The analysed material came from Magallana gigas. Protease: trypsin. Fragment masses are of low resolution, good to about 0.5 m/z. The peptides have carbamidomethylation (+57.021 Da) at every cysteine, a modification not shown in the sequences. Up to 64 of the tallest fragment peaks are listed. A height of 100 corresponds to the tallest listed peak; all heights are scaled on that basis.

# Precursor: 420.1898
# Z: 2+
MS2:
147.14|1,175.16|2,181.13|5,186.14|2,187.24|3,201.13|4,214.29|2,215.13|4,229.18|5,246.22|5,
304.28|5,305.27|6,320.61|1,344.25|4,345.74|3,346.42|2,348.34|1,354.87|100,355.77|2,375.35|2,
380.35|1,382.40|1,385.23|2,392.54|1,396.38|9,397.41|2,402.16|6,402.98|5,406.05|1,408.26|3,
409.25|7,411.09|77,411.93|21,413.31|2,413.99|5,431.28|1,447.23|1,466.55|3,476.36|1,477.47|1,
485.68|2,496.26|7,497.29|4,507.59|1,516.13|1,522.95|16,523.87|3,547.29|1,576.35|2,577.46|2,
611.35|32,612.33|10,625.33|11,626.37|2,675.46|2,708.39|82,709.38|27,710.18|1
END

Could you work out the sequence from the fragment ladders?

A neutral mass of 838.365 Da follows from the precursor at m/z 420.1898 with charge 2+.

Reading the y ions from the C-terminus, with water plus a proton (19.018) as the start:
y1 175.16: +156.14 = R
y2 246.22: +71.06 = A
y3 409.25: +163.03 = Y
y4 496.26: +87.01 = S
y5 611.35: +115.09 = D
y6 708.39: +97.04 = P
Taking the last y ion from MH+ leaves 130.98 = M

So the match is MPDSYAR, and its mass works out to 838.364 Da.

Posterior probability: 99%
Assigned peaks:
mz,ion
175.16,y1
201.13,a2
246.22,y2
344.25,b3
354.87,y6²⁺
409.25,y3
411.09,prec-H2O²⁺
496.26,y4
611.35,y5
612.33,y5+i
708.39,y6
709.38,y6+i